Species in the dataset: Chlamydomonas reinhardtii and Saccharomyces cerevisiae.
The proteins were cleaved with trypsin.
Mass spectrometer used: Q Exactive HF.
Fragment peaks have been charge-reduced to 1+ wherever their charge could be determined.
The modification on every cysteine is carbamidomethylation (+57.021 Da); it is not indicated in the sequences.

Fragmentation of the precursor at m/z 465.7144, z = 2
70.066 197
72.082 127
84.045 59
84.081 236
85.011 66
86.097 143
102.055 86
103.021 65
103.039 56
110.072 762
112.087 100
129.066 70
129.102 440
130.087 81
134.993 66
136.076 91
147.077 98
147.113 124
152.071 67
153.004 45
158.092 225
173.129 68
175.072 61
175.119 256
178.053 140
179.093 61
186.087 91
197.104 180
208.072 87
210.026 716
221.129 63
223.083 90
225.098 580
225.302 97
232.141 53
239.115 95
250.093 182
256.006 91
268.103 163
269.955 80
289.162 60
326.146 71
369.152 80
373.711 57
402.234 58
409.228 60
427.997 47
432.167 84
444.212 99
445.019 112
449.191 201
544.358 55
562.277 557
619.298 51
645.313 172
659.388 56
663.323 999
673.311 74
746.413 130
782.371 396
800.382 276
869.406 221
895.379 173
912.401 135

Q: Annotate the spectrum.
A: y1 175.119, y2 289.162, y3 449.191, y4 562.277, y5 663.323, y6 800.382, b2 268.103, b3 369.152, y1-NH3 158.092, y3-NH3 432.167, y5-H2O 645.313, y6-H2O 782.371, b2-H2O 250.093, int(HT) 239.115, imm L/I 86.097, imm H 110.072, imm R-NH3 112.087

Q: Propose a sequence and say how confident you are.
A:
1) [+43.0058]-SHTLCNR | fairly confident

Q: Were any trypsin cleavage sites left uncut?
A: No.

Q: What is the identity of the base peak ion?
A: m/z 663.323 is labelled y5, which refers to the last 5 residues (TLCNR), charge 1+.

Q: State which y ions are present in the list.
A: y1, y2, y3, y4, y5 and y6.

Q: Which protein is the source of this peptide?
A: Large ribosomal subunit protein eL37A (RPL37A, P49166, Saccharomyces cerevisiae), residues 15 to 21 (other genes whose proteins hold it: 1).